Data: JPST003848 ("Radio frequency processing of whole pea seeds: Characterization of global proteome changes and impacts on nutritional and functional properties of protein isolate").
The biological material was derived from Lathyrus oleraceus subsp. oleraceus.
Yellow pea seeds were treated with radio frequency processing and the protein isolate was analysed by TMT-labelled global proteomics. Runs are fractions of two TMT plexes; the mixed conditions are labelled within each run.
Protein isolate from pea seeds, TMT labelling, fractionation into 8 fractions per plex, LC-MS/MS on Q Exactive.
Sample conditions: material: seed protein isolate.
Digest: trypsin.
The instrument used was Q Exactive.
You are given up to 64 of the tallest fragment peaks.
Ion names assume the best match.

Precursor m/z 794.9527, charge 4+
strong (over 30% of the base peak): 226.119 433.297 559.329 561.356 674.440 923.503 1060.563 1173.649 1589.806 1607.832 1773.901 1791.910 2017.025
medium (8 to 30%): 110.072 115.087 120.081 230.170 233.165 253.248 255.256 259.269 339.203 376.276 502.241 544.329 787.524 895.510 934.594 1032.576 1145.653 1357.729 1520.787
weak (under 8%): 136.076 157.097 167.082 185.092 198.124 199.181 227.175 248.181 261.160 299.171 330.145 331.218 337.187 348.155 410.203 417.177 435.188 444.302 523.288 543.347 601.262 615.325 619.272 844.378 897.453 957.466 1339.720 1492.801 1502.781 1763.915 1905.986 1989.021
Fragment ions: 376.276 = y1 +K(+229.16); 433.297 = y2 +G; 561.356 = y3 +Q; 674.440 = y4 +I; 787.524 = y5 +I; 934.594 = y6 +F; 331.218 = b1 +(+229.16)-T; 444.302 = b2 +I; 559.329 = b3 +D; 923.503 = b7; 1060.563 = b8 +H; 1173.649 = b9 +L; 1357.729 = b11 +PS; 1520.787 = b12 +Y; 1607.832 = b13 +S; 1791.910 = b15 +PS; 2017.025 = b17 +PQ; 543.347 = y3-H2O; 544.329 = y3-NH3; 1339.720 = b11-H2O; 1502.781 = b12-H2O; 1589.806 = b13-H2O; 1773.901 = b15-H2O; 895.510 = a7; 1145.653 = a9; 1492.801 = a12; 1763.915 = a15; 1989.021 = a17; 157.097 = PS-CO internal; 167.082 = PS-H2O internal; 185.092 = PS internal; 198.124 = PQ-CO internal; 199.181 = LI-CO internal; 226.119 = PQ internal; 227.175 = LI internal; 233.165 = IF-CO internal; 261.160 = IF internal; 299.171 = IQG internal; 330.145 = PSY-H2O internal; 339.203 = PQL internal; 348.155 = PSY internal; 410.203 = PSPQ internal; 435.188 = PSYS internal; 502.241 = PN(-17.03)GLH internal; 523.288 = PSPQL internal; 615.325 = PN(-17.03)GLHL internal; 619.272 = PSYSPS internal; 110.072 = imm. H; 120.081 = imm. F; 136.076 = imm. Y; 230.170 = whole tag
Sequence: (+229.16)-TIDPN(-17.03)GLHLPSYSPSPQLIFIIQGK(+229.16) (70%)